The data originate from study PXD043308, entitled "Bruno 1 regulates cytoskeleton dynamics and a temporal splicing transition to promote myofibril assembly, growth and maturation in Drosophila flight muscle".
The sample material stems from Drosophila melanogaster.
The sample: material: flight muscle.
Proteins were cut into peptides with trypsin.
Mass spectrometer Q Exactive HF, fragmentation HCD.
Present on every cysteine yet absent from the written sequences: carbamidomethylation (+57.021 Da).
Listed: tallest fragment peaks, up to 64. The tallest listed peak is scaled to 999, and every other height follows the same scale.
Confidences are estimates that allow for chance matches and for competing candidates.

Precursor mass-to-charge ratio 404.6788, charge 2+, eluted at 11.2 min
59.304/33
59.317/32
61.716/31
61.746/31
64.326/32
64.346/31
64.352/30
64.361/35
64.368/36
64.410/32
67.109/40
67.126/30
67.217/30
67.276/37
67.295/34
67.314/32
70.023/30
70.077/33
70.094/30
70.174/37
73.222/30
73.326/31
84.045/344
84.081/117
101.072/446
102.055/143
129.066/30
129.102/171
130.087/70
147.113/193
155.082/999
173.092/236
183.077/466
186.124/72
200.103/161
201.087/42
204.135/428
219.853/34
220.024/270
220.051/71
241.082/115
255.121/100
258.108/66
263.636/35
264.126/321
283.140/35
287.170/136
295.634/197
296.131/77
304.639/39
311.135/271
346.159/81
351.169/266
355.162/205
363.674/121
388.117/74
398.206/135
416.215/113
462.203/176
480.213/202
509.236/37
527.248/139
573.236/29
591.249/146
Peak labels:
m/z 147.113: y_1+
m/z 204.135: y_2+
m/z 351.169: y_3+
m/z 480.213: y_4+
m/z 304.639: y_5++
m/z 201.087: b_2+
m/z 129.102: y_1-H2O+
m/z 130.087: y_1-NH3+
m/z 186.124: y_2-H2O+
m/z 287.170: y_3-CH4SO+
m/z 416.215: y_4-CH4SO+
m/z 462.203: y_4-H2O+
m/z 591.249: y_5-NH3+
m/z 295.634: y_5-H2O++
m/z 183.077: b_2-H2O+
m/z 311.135: b_3-H2O+
m/z 102.055: a_1+
m/z 173.092: a_2+
m/z 84.045: imm(E-H2O)
m/z 84.081: imm(K-NH3)
m/z 101.072: imm(Q)
Best candidate: EAQEM(+15.99)GK
Confidence: 0.99
Molecular formula: C31H53N9O14S
Precursor mass error: -0.3 ppm
Bond coverage: 5 of 6
Precursor neutral mass: 807.343 Da
Residues the ladder does not order: E1-A2